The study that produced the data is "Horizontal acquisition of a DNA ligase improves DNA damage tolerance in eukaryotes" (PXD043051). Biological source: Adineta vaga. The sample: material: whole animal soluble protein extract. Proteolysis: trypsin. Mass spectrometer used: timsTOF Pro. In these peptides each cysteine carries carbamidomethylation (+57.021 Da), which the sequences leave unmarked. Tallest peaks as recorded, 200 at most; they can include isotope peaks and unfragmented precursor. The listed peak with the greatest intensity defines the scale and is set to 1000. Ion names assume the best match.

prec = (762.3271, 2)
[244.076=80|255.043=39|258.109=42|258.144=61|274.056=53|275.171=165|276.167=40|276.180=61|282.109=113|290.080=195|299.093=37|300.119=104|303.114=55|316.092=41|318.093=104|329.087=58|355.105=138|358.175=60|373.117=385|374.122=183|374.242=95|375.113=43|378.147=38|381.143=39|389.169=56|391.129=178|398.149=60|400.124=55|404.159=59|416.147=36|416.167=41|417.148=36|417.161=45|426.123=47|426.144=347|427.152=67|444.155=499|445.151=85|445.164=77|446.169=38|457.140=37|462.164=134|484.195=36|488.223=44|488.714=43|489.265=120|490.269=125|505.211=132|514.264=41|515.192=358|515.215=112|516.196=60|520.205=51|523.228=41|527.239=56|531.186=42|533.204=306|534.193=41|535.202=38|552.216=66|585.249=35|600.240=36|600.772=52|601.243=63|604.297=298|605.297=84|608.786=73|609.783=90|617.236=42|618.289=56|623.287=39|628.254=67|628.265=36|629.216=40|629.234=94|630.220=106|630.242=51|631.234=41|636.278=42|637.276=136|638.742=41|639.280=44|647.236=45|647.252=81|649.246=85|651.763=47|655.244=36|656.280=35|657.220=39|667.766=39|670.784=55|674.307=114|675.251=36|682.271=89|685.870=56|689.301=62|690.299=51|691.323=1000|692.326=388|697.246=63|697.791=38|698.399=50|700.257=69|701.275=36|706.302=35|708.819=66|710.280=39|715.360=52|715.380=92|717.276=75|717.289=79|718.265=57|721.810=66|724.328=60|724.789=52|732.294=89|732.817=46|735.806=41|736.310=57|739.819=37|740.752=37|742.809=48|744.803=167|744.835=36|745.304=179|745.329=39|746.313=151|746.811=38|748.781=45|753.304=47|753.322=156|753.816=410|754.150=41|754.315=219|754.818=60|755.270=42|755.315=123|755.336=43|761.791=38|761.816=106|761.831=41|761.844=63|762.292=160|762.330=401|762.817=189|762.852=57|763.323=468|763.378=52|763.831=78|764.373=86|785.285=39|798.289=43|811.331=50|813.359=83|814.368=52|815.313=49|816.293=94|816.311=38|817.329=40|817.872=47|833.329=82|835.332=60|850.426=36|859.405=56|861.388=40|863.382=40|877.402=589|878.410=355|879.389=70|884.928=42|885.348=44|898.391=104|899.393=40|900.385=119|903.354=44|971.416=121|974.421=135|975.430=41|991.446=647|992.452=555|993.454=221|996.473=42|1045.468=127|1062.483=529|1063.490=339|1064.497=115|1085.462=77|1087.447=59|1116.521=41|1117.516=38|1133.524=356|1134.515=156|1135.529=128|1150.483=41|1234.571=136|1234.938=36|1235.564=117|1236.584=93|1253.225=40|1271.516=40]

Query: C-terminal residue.
Lysine, written K.

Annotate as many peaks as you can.
275.171 y2; 374.242 y3; 489.265 y4; 604.297 y5; 691.323 y6; 877.402 y7; 991.446 y8; 1062.483 y9; 1133.524 y10; 1234.571 y11; 697.791 y12++; 290.080 b2; 391.129 b3; 462.164 b4; 533.204 b5; 647.252 b6; 833.329 b7; 258.144 y2-NH3; 674.307 y6-NH3; 859.405 y7-H2O; 974.421 y8-NH3; 1045.468 y9-NH3; 523.228 y9-NH3++; 608.786 y11-H2O++; 689.301 y12-NH3++; 373.117 b3-H2O; 444.155 b4-H2O; 515.192 b5-H2O; 629.234 b6-H2O; 630.220 b6-NH3; 815.313 b7-H2O; 816.293 b7-NH3; 505.211 a5; 753.322 p-H2O++; 753.816 p-NH3++; 762.330 p++; 318.093 int. SDD; 404.159 int. CTAA; 417.161 int. SDDV; 374.122 b3-H2O isotope; 516.196 b5-H2O isotope; 605.297 y5 isotope; 630.242 b6-H2O isotope; 692.326 y6 isotope; 754.315 p-NH3++ isotope; 754.818 p-NH3++ 2nd isotope; 816.311 b7-H2O isotope; 878.410 y7 isotope; 975.430 y8-NH3 isotope; 992.452 y8 isotope; 993.454 y8 2nd isotope; 1063.490 y9 isotope; 1064.497 y9 2nd isotope; 1235.564 y11 isotope

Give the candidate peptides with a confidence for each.
ECTAANWSDDVQK
P(correct): 99%